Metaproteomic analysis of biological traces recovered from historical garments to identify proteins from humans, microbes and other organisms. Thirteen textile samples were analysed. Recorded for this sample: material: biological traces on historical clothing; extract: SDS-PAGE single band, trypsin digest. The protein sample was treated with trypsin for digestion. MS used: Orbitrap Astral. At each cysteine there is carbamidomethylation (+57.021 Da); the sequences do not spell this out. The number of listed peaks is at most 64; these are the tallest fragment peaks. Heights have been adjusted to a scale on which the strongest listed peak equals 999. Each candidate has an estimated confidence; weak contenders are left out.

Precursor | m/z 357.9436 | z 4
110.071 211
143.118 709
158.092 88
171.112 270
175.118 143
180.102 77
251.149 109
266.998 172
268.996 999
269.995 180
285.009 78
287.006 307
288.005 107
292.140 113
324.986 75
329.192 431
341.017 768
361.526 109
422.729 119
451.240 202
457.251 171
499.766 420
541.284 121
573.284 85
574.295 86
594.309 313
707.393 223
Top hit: IGIM(ox)PGHIHQPGR
Confidence: confident
Modified residues: oxidation on M4 | Chemical formula: C62H101N21O16S | Precursor error: -0.2 ppm | Backbone bonds with an ion: 10 of 12 | Residues whose order the peaks leave open: I1-G2, P11-G12
Fragment matches: 175.118: y1; 329.192: y3; 457.251: y4; 594.309: y5; 707.393: y6; 422.729: y7^2; 451.240: y8^2; 499.766: y9^2; 573.284: y10^2; 171.112: b2; 158.092: y1-17; 541.284: y10-64^2; 143.118: a2; 251.149: int(HI); 292.140: int(PGH); 110.071: imm(H)